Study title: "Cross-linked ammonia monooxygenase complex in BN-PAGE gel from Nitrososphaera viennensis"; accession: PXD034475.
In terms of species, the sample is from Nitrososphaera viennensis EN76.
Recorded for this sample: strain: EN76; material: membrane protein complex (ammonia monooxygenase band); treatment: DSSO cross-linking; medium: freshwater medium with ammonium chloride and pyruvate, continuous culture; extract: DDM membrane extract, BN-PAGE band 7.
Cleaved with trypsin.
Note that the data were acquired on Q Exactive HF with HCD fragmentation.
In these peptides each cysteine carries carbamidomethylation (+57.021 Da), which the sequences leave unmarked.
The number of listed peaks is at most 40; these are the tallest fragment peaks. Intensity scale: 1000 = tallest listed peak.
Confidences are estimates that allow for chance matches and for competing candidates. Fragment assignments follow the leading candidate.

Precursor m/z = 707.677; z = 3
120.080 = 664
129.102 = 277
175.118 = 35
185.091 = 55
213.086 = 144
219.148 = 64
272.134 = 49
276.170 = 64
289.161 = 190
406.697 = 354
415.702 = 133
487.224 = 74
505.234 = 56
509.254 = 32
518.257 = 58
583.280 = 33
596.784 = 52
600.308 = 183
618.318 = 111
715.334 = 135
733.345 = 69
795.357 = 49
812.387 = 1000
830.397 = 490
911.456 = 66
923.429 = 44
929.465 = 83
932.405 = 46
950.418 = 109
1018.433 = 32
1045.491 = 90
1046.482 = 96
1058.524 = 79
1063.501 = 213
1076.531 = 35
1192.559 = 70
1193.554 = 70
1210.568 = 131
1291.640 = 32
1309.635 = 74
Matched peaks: none made
Ranked matches: no confident match